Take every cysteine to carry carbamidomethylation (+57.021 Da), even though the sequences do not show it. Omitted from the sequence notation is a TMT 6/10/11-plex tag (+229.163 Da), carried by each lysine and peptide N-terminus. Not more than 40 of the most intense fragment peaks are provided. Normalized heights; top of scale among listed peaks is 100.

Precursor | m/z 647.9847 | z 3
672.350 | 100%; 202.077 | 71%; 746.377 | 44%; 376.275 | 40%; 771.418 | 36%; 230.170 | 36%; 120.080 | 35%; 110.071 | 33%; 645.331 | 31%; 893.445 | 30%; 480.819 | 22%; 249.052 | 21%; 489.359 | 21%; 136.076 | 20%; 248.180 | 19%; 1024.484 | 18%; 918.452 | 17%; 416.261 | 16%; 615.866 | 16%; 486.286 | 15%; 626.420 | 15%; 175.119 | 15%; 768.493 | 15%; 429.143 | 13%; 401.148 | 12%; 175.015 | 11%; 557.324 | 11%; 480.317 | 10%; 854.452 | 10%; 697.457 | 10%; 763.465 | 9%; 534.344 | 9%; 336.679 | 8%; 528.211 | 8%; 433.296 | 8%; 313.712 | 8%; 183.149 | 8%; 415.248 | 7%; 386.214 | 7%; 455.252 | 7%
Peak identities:
- y1 +R, 175.119
- y3 +QL, 416.261
- y6 +GGD, 645.331
- y7 +T, 746.377
- y8 +F, 893.445
- y9 +M, 1024.484
- b2 +AN, 415.248
- b3 +A, 486.286
- b4 +A, 557.324
- b5 +D, 672.350
- b6 +V, 771.418
- b7 +M(+15.99), 918.452
- b7-CH4SO, 854.452
- F immonium, 120.080
- tag ion, 230.170
Candidate sequences:
- ANAADVM(+15.99)MFTGGDQLR [99%]
Modified residues: oxidation on M7; Elemental formula: C78[13C]4H133N22[15N]O27S2; Share of listed intensity explained: 50%

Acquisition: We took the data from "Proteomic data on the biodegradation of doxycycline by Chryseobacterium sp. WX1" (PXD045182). Material from Chryseobacterium sp. P567 was analysed. Conditions of this sample: strain: WX1; material: cells; time: 24 h; medium: doxycycline degradation medium. The protease here was trypsin. Instrument = Orbitrap Exploris 480; fragmentation = HCD.